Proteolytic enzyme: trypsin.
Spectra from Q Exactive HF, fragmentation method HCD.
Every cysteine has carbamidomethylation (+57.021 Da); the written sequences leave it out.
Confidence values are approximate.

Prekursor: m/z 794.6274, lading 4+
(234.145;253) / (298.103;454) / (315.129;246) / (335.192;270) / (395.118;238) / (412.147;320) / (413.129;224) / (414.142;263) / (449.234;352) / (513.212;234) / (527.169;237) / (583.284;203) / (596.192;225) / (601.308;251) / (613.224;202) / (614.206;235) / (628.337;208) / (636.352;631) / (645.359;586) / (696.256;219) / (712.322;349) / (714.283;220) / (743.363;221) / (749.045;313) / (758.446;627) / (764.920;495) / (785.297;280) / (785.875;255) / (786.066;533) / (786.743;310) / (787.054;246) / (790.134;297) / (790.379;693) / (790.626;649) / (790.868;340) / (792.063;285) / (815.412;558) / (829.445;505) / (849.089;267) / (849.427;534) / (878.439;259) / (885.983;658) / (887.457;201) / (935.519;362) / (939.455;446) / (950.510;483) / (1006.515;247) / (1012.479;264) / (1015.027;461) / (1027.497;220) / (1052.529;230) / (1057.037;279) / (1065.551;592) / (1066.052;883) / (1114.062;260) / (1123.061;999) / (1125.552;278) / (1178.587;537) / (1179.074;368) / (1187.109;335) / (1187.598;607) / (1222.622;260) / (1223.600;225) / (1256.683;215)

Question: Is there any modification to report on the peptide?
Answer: No, nothing to report.

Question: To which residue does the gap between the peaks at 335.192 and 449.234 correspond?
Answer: A gap of 114.042 fits asparagine (N), residue mass 114.043.

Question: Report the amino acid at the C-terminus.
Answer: Lysine, K.

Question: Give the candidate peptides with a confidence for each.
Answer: QGEDNSTAQDTEELEKEIREDLPVNTSK (99%)

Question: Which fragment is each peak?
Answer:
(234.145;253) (y2) / (298.103;454) (b3-NH3) / (315.129;246) (b3) / (335.192;270) (y3) / (395.118;238) (none) / (412.147;320) (b4-H2O) / (413.129;224) (b4-NH3) / (414.142;263) (none) / (449.234;352) (y4) / (513.212;234) (none) / (527.169;237) (b5-NH3) / (583.284;203) (none) / (596.192;225) (none) / (601.308;251) (none) / (613.224;202) (b6-H2O) / (614.206;235) (b6-NH3) / (628.337;208) (y6-NH3) / (636.352;631) (y11++) / (645.359;586) (y6) / (696.256;219) (none) / (712.322;349) (none) / (714.283;220) (none) / (743.363;221) (none) / (749.045;313) (y19+++) / (758.446;627) (y7) / (764.920;495) (y13++) / (785.297;280) (b8-H2O) / (785.875;255) (none) / (786.066;533) (none) / (786.743;310) (none) / (787.054;246) (none) / (790.134;297) (p-H2O++++) / (790.379;693) (p-NH3++++) / (790.626;649) (p-NH3++++ M+1) / (790.868;340) (none) / (792.063;285) (none) / (815.412;558) (y21+++) / (829.445;505) (y14++) / (849.089;267) (y22+++) / (849.427;534) (y22+++ M+1) / (878.439;259) (none) / (885.983;658) (y15++) / (887.457;201) (none) / (935.519;362) (none) / (939.455;446) (none) / (950.510;483) (y16++) / (1006.515;247) (y17-NH3++) / (1012.479;264) (none) / (1015.027;461) (y17++) / (1027.497;220) (none) / (1052.529;230) (none) / (1057.037;279) (y18-NH3++) / (1065.551;592) (y18++) / (1066.052;883) (y18++ M+1) / (1114.062;260) (y19-H2O++) / (1123.061;999) (y19++) / (1125.552;278) (none) / (1178.587;537) (y20-NH3++) / (1179.074;368) (none) / (1187.109;335) (y20++) / (1187.598;607) (none) / (1222.622;260) (y21++) / (1223.600;225) (none) / (1256.683;215) (none)

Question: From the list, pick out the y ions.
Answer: y2, y3, y4, y6, y7, y11, y13, y14, y15, y16, y17, y18, y19, y20, y21 and y22.

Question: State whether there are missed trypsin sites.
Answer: Missed cleavage count: 2; located after K16 and R19.